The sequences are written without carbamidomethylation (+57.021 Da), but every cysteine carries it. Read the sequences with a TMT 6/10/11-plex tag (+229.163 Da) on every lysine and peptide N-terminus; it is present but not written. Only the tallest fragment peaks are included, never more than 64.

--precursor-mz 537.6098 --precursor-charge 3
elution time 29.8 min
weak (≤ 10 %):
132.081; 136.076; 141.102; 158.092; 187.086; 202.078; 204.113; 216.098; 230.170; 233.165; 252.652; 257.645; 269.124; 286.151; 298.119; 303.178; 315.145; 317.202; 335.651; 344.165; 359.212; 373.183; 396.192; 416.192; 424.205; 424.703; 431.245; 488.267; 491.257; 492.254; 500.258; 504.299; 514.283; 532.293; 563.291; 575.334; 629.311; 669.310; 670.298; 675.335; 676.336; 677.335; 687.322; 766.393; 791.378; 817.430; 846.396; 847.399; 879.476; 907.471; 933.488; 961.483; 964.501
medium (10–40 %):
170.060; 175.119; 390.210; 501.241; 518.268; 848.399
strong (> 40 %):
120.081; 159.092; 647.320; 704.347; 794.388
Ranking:
1. SNTDFIWQSQR (firm)
Modifications: only the fixed ones; Monoisotopic mass: 1609.8052 Da; Precursor mass error: +1.5 ppm; Order taken from the database: none
Peak annotations:
175.119 y1
303.178 y2
390.210 y3
518.268 y4
704.347 y5
817.430 y6
964.501 y7
317.202 b1
431.245 b2
532.293 b3
647.320 b4
794.388 b5
907.471 b6
158.092 y1-NH3
286.151 y2-NH3
373.183 y3-NH3
500.258 y4-H2O
501.241 y4-NH3
687.322 y5-NH3
344.165 y5-NH3²⁺
514.283 b3-H2O
629.311 b4-H2O
504.299 a3
766.393 a5
879.476 a6
216.098 int NT
315.145 int WQ
120.081 imm(F)
159.092 imm(W)
230.170 cleaved tag

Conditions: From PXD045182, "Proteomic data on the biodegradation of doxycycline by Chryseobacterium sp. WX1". Organism(s): Chryseobacterium sp. P567. Recorded for this sample: strain: WX1; material: cells; time: 24 h; medium: doxycycline degradation medium. Cleaved with trypsin. Which instrument and fragmentation? Orbitrap Exploris 480 and HCD.